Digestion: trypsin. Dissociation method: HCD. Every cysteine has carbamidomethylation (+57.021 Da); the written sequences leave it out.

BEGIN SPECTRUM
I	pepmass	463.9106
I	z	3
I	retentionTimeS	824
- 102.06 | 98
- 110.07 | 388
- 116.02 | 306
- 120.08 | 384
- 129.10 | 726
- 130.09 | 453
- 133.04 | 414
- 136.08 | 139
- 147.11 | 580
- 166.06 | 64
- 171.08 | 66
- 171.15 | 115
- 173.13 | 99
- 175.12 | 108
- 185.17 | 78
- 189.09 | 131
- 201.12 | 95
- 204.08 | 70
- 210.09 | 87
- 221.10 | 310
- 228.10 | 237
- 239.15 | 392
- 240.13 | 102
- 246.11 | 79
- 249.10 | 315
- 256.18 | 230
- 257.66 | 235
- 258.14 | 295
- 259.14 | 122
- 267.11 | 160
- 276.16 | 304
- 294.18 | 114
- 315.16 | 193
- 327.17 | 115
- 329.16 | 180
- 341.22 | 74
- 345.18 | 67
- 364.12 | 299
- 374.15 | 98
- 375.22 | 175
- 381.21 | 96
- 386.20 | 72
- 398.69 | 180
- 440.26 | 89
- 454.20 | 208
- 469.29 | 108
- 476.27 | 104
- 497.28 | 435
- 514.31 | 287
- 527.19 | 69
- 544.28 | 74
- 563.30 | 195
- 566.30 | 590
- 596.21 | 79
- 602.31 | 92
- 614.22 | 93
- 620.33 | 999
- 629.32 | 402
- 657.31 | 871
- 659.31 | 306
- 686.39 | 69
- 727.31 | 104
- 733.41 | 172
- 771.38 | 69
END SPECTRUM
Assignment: VRPSGCIGSTVEK, secure
Theoretical neutral mass: 1388.7082 Da
Bond coverage: 10 of 12
Stretches of unproven order: V1-R2, P3-S4
Ions assigned:
  147.11 y1
  276.16 y2
  375.22 y3
  476.27 y4
  563.30 y5
  620.33 y6
  733.41 y7
  256.18 b2
  440.26 b4
  497.28 b5
  657.31 b6
  329.16 b6^2
  129.10 y1-H2O
  130.09 y1-NH3
  258.14 y2-H2O
  239.15 b2-NH3
  120.08 b2-NH3^2
  469.29 a5
  629.32 a6
  171.08 int. ST-H2O
  173.13 int. TV-CO
  189.09 int. ST
  201.12 int. TV
  228.10 int. GST-H2O
  246.11 int. GST
  345.18 int. GSTV
  102.06 imm E
  133.04 imm C(cam)